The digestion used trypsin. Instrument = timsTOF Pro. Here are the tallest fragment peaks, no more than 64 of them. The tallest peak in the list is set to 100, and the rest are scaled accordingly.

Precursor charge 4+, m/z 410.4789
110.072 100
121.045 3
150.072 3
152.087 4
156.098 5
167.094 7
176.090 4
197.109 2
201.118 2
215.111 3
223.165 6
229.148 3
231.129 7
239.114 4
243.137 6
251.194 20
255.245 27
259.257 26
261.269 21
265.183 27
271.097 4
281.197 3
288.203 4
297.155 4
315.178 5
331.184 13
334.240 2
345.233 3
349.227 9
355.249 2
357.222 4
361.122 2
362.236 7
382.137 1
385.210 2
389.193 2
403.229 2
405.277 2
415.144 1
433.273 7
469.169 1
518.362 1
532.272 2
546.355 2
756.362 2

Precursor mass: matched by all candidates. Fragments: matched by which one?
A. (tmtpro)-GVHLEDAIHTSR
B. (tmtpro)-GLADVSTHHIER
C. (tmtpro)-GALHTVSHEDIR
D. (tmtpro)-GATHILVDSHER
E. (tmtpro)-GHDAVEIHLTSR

Answer: C
The matched b and y ions number 1 for A, 3 for B, 7 for C, 2 for D and 1 for E.

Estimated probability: 99%
Ions assigned: 110.072 (H immonium), 288.203 (y2), 334.240 (a1), 362.236 (b1), 382.137 (internal HED), 403.229 (y3), 405.277 (a2), 433.273 (b2), 469.169 (internal SHED), 518.362 (a3), 532.272 (y4), 546.355 (b3), 756.362 (y6)